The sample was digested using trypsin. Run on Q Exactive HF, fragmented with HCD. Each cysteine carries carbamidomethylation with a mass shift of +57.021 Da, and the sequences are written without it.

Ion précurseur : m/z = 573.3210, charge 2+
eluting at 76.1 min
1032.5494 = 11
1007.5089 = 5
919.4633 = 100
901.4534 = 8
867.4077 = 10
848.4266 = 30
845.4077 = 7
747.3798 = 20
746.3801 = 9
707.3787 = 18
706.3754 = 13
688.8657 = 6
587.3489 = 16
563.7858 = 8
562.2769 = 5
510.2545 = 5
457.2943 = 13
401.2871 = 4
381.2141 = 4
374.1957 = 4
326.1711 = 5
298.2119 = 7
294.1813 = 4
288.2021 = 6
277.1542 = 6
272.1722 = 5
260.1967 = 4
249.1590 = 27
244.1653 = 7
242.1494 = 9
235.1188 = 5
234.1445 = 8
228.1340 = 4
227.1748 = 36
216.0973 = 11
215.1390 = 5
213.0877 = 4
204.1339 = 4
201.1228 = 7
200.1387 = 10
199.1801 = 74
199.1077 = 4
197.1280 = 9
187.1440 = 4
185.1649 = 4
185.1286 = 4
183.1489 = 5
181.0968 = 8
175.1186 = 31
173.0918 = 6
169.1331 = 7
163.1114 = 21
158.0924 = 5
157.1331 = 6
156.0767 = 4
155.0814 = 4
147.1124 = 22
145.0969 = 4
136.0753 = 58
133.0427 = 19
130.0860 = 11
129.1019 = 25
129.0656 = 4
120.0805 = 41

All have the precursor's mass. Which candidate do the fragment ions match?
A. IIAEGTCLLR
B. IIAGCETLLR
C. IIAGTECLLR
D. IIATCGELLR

Candidate D, IIATCGELLR. Ion types: b and y; matched: 8 for A, 8 for B, 8 for C and 12 for D.

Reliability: very high
Annotated peaks: 133.0427 (Imm-C(cam)), 145.0969 (int. AT-28), 155.0814 (int. AT-18), 157.1331 (int. IA-28), 158.0924 (y1-17), 173.0918 (int. AT), 175.1186 (y1), 185.1286 (int. IA), 199.1801 (a2), 227.1748 (b2), 288.2021 (y2), 294.1813 (y5(2+)), 298.2119 (b3), 374.1957 (y6(2+)), 401.2871 (y3), 587.3489 (y5), 747.3798 (y6), 848.4266 (y7), 901.4534 (y8-18), 919.4633 (y8), 1032.5494 (y9)